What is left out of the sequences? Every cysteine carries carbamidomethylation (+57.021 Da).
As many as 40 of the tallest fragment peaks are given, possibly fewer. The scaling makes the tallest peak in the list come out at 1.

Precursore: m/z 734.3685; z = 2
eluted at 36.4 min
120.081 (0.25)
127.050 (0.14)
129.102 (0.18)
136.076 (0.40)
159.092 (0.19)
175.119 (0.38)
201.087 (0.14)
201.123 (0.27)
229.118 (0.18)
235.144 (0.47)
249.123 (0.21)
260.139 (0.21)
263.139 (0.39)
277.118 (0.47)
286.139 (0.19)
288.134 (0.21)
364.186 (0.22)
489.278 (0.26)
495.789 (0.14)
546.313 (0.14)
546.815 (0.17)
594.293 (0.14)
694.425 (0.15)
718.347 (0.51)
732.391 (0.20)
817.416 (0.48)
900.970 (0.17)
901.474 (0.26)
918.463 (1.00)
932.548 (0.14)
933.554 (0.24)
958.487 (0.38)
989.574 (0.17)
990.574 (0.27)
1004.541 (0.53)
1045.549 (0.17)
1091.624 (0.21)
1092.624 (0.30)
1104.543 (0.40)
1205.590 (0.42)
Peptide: VYTWTVNDAATAR
Probability: 0.99
Modifications: none
Monoisotopic mass: 1466.7154 Da
Cleavages seen: 7 of 12
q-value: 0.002
Termini: one end was not made by the enzyme
Identified fragments: 175.119 [y1], 489.278 [y5], 718.347 [y7], 817.416 [y8], 918.463 [y9], 1104.543 [y10], 1205.590 [y11], 263.139 [b2], 364.186 [b3], 594.293 [y11-H2O++], 235.144 [a2], 201.123 [internal TV], 260.139 [internal TW-CO], 288.134 [internal TW], 136.076 [imm Y], 159.092 [imm W]

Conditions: Digestion of the proteins employed trypsin. MS/MS on Orbitrap Exploris 480, fragmentation by HCD.